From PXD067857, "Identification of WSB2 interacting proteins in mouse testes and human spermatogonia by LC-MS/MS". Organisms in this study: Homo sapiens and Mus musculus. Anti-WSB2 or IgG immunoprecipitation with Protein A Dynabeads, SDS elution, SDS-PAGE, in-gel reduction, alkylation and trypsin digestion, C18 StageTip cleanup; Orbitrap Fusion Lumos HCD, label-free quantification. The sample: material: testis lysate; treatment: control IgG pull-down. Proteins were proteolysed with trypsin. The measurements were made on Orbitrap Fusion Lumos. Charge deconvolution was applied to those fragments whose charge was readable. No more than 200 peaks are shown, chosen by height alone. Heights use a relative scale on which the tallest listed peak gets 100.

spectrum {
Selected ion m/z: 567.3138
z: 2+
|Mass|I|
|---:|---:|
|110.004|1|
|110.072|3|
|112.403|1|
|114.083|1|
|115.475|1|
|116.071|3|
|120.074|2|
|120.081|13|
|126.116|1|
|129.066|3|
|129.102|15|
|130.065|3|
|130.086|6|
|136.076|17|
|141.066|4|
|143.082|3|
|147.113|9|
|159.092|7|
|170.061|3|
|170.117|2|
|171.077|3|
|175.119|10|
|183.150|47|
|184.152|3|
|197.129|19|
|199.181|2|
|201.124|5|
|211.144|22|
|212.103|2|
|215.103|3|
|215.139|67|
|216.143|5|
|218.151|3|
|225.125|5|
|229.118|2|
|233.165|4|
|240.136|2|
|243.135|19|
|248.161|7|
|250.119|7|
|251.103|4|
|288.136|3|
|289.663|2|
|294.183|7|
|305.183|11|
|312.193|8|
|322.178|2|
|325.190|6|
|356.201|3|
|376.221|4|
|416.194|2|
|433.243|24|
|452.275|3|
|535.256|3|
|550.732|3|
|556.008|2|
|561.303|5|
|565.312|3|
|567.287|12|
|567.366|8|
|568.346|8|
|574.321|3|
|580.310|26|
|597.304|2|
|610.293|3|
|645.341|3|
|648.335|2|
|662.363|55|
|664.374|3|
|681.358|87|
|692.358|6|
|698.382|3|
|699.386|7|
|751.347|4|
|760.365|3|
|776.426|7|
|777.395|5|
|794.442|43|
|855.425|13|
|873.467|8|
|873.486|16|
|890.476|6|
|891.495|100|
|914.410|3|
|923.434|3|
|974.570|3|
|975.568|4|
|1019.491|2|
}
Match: ELPLTFGAGTK - 50%; alternatively EIPLTFGAGTK - 50%
The sequence fits with Ile and with Leu.
Peak identities (top candidate):
891.495 y9
681.358 y7
215.139 a2
183.150 internal LP-28
794.442 y8
580.310 y6
433.243 y5
211.144 internal LP
243.135 b2
873.486 y9-18
129.102 y1-18
120.081 immonium F
305.183 y3
147.113 y1
312.193 a3
776.426 y8-18
248.161 y2
130.086 y1-17
225.125 b2-18
216.143 a2 iso1
376.221 y4
129.066 internal GA
184.152 internal LP-28 iso1
322.178 b3-18